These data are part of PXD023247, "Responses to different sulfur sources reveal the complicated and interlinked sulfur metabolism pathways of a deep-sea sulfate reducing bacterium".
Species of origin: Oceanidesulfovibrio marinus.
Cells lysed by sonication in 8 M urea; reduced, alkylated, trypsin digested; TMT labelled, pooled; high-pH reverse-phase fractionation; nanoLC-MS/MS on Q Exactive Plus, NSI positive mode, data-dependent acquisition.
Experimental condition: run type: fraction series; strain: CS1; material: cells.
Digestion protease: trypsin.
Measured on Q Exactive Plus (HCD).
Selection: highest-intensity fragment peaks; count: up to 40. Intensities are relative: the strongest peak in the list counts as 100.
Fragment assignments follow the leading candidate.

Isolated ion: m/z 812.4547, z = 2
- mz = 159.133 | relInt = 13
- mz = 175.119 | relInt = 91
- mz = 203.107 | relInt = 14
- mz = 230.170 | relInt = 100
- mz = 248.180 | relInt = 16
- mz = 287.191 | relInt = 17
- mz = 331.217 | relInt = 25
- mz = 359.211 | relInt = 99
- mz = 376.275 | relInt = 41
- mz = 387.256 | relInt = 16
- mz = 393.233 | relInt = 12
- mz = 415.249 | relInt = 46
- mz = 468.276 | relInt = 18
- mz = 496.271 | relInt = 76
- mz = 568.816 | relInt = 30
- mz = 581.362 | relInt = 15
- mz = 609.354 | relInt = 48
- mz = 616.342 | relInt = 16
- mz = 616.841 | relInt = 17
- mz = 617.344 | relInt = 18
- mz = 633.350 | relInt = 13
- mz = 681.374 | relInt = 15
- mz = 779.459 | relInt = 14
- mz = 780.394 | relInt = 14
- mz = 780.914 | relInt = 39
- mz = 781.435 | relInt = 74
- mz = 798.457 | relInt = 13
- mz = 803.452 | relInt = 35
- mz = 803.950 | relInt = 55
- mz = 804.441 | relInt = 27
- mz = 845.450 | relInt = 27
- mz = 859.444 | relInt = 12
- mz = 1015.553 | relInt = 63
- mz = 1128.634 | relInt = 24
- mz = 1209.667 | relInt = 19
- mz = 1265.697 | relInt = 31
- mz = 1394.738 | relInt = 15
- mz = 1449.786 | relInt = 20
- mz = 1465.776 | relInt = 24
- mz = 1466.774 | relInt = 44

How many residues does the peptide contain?
Residue count: 13.

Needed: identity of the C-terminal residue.
Arginine (R).

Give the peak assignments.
{"175.119": "y1 +R", "616.342": "y6", "845.450": "y8 +TQ", "1015.553": "y10 +GL", "1128.634": "y11 +L", "1265.697": "y12 +H", "633.350": "y12^2+", "359.211": "b1 +(tmt)-E", "496.271": "b2 +H", "609.354": "b3 +L", "779.459": "b5 +GL", "568.816": "b9^2+", "1449.786": "b12 +LAE", "616.841": "b10-NH3^2+", "331.217": "a1", "468.276": "a2", "581.362": "a3", "803.452": "precursor-H2O^2+", "230.170": "cleaved tag", "617.344": "b10-NH3^2+ isotope", "803.950": "precursor-H2O^2+ isotope"}

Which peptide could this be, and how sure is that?
(tmt)-EHLGLTQAGLAER
ID confidence: 99%
Could also be: none close

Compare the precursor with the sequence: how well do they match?
By calculation the m/z is 812.4544, which means an error of +0.3 ppm.